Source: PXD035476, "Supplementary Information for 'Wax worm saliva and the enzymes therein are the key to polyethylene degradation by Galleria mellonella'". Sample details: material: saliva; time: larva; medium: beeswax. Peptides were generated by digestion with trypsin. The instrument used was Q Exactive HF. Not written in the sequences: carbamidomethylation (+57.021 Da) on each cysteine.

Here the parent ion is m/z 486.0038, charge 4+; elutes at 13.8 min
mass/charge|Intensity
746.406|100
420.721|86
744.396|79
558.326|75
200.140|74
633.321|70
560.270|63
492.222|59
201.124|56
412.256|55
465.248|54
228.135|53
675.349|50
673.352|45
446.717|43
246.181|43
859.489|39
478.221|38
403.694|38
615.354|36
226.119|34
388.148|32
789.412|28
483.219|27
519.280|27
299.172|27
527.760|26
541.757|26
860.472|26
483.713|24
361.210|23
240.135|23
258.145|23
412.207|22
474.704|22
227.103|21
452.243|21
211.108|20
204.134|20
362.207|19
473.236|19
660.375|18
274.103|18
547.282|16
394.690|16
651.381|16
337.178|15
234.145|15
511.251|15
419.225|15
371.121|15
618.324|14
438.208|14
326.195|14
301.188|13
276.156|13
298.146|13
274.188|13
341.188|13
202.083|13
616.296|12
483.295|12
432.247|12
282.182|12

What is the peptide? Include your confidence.
- HGKPTSTNCVILNSADVK [0.98]

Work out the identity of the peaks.
- 246.181: y2
- 274.103: internal-SAD
- 361.210: y3
- 388.148: internal-NSAD
- 403.694: b8-NH3^2
- 412.207: b8^2
- 432.247: y4
- 483.219: b9-H2O^2
- 483.713: b9-NH3^2
- 492.222: b9^2
- 519.280: y5
- 541.757: b10^2
- 616.296: y6-NH3
- 633.321: y6
- 746.406: y7
- 859.489: y8

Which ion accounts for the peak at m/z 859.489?
m/z 859.489 is due to y8, that is, the last 8 residues (ILNSADVK), charge 1+.

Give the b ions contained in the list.
b8, b9 and b10.

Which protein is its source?
LOW QUALITY PROTEIN: uncharacterized protein LOC113519879 (LOC113519879, A0ABM3MZ11), residues 679 to 696.

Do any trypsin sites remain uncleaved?
Missed cleavages: none.